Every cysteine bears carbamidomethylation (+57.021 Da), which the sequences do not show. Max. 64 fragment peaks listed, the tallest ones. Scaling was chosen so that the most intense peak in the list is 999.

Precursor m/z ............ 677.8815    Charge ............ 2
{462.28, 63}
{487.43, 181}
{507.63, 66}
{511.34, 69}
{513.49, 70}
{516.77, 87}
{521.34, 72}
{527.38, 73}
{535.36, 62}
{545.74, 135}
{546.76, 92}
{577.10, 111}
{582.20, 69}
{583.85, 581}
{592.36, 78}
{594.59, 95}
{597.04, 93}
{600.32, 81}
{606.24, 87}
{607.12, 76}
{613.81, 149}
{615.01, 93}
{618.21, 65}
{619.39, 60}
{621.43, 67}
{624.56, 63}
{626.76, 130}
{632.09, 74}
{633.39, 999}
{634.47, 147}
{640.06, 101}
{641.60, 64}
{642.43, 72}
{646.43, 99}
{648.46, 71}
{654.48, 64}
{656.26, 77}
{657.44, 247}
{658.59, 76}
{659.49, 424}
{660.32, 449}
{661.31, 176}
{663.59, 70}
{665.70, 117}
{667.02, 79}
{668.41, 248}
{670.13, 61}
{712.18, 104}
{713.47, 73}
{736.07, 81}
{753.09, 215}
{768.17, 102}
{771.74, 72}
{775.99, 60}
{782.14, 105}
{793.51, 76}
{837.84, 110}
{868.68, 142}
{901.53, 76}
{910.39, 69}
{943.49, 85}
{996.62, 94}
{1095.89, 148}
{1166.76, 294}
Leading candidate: LDIGQDLIQVAVA [90%]
Mods: none
Precursor mass error: -1.4 ppm
Explained intensity: 14%
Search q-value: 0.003
Residues the ladder does not order: L1-Q5, V12-A13
Labelled peaks:
- 1166.76: b11
- 487.43: y5
- 1095.89: b10
- 868.68: b8
- 996.62: b9
- 600.32: y6
- 527.38: b5
- 713.47: y7
- 642.43: b6
- 624.56: b6-H2O

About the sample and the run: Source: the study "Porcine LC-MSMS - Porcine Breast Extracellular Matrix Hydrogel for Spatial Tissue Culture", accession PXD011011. Sample organism: Sus scrofa domesticus. Sample details: material: decellularized breast fatty tissue extracellular matrix. Digestion: trypsin. Instrument = LTQ Orbitrap Elite. The fragment scans are low resolution (about ±0.5 m/z).